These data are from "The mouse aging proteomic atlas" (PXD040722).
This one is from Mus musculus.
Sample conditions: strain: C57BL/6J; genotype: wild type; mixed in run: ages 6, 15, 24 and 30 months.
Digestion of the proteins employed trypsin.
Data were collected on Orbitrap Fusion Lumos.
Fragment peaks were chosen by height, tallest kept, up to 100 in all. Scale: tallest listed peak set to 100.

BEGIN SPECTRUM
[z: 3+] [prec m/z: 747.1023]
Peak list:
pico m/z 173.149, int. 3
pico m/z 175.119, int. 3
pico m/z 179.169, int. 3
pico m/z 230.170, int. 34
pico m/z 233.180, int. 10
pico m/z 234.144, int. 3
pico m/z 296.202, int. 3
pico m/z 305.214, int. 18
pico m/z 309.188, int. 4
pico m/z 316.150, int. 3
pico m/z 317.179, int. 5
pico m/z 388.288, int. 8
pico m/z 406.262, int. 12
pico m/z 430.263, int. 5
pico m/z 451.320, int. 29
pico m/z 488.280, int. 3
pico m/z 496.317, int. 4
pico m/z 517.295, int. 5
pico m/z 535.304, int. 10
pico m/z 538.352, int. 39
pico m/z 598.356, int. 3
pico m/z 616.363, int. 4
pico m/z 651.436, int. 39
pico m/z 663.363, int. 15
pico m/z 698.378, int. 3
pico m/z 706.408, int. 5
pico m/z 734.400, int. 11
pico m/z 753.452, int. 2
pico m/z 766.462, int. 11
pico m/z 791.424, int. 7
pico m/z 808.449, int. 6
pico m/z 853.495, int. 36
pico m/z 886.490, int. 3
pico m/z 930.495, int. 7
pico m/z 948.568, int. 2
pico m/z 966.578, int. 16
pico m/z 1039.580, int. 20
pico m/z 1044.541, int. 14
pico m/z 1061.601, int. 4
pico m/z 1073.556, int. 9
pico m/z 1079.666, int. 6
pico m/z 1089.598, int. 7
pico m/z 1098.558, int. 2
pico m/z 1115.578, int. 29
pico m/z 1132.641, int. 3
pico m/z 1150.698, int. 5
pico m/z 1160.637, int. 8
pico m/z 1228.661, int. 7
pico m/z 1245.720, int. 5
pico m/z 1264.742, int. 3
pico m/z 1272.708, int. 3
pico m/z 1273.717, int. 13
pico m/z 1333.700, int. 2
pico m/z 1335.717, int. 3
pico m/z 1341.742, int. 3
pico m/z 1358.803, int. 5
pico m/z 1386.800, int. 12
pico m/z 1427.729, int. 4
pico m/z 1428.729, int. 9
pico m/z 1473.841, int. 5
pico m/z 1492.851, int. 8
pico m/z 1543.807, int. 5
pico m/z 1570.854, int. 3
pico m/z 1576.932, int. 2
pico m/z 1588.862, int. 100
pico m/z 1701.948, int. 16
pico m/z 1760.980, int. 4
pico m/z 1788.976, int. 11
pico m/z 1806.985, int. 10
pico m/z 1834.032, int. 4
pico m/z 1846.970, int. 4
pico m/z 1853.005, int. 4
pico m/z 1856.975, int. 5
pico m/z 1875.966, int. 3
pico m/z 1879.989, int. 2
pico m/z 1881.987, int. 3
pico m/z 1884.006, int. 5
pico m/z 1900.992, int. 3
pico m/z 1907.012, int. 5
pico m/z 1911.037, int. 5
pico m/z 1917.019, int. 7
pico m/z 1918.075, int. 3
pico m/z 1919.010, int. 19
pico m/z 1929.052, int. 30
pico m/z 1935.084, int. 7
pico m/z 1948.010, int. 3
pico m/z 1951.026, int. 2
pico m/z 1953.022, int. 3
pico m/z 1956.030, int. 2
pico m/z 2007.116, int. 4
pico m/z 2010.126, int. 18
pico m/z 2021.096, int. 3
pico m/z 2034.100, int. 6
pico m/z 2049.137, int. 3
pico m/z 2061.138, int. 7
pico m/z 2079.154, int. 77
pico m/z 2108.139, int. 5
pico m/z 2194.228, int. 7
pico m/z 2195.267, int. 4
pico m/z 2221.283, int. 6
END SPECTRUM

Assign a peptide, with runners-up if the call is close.
[TMTpro]-TEQAGR[Dimethyl]NALLSDISK[TMTpro], 0.90

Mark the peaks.
tag ion (305.214), int(LSD) (316.150), b1 (406.262), y1 (451.320), b6 2+ (488.280), b2-H2O (517.295), b2 (535.304), y2 (538.352), y3 (651.436), b3 (663.363), a4 (706.408), b4 (734.400), y11 2+ (753.452), y4 (766.462), b5 (791.424), y5 (853.495), y6-H2O (948.568), y6 (966.578), a7 (1061.601), y7 (1079.666), b7 (1089.598), a8 (1132.641), y8 (1150.698), b8 (1160.637), a9 (1245.720), y9 (1264.742), b9 (1273.717), a10 (1358.803), b10 (1386.800), b11 (1473.841), b12-H2O (1570.854), y12 (1576.932), b12 (1588.862), b13 (1701.948), a14 (1760.980), b14 (1788.976), y14 (1834.032)